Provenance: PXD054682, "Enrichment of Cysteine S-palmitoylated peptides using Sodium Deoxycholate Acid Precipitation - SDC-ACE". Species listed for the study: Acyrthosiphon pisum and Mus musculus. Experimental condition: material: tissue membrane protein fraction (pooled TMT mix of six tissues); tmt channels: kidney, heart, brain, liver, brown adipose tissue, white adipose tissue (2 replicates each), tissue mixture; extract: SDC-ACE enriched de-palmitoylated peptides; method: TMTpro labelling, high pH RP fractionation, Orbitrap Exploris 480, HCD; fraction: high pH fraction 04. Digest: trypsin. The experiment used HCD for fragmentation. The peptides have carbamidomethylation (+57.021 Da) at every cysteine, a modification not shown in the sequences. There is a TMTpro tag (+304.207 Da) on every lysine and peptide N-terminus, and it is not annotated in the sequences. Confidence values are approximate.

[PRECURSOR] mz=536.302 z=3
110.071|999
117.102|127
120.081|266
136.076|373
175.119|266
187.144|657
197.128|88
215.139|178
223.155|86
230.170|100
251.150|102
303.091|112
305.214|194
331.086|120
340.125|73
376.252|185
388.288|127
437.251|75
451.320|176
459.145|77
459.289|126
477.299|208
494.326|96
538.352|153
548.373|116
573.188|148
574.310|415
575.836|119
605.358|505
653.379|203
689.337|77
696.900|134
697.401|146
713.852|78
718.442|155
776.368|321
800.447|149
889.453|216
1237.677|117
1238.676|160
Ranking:
1. ATQILSDHVYR: 0.99
Chemical formula: C65[13C]7H116N18[15N]2O21
Monoisotopic mass: 1605.8799 Da
Matched intensity: 52%
Cleavages seen: 9 of 10
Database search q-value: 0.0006
Measured neutral mass: 1605.884 Da
Assigned peaks:
175.119 → y(1)
437.251 → y(3)
574.310 → y(4)
689.337 → y(5)
776.368 → y(6)
889.453 → y(7)
376.252 → b(1)
477.299 → b(2)
605.358 → b(3)
718.442 → b(4)
459.289 → b(2)-H2O
340.125 → internal SDH
110.071 → imm(H)
136.076 → imm(Y)
305.214 → intact tag